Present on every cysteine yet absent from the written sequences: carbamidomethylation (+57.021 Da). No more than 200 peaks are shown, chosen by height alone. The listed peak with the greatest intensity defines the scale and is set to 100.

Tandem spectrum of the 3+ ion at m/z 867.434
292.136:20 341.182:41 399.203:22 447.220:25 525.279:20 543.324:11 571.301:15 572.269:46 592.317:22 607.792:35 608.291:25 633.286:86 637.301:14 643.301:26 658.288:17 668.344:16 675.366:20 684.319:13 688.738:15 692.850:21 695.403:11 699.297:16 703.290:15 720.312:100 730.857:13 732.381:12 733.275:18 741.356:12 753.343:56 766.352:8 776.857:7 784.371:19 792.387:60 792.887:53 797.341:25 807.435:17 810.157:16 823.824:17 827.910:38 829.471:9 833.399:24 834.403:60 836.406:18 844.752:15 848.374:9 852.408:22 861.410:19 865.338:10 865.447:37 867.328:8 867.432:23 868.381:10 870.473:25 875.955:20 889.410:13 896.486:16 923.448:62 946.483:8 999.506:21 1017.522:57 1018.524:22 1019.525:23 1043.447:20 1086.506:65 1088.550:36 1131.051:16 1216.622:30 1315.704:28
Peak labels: y4 = 447.220 | y6 = 633.286 | y7 = 720.312 | y8 = 833.399 | y9 = 946.483 | y10 = 1017.522 | y11 = 1088.550 | y12 = 1216.622 | y13 = 1315.704 | b3 = 341.182 | b7 = 753.343 | b8 = 852.408 | b9 = 923.448 | b10 = 1086.506 | y7-NH3 = 703.290 | y10-H2O = 999.506 | b8-H2O = 834.403 | p^3 = 867.432 | y10 M+1 = 1018.524 | y10 M+2 = 1019.525
Sequence: [Delta:H(2)C(2)]-SINPDEAVAYGAAVQAAILSGEGNEK
Estimated confidence: 0.65

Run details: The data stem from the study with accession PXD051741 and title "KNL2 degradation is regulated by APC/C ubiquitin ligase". The sample was prepared from Arabidopsis thaliana. Sample details: extract: IgG bead affinity purification, in-gel tryptic digest. Proteins were digested with trypsin. The data come from maXis.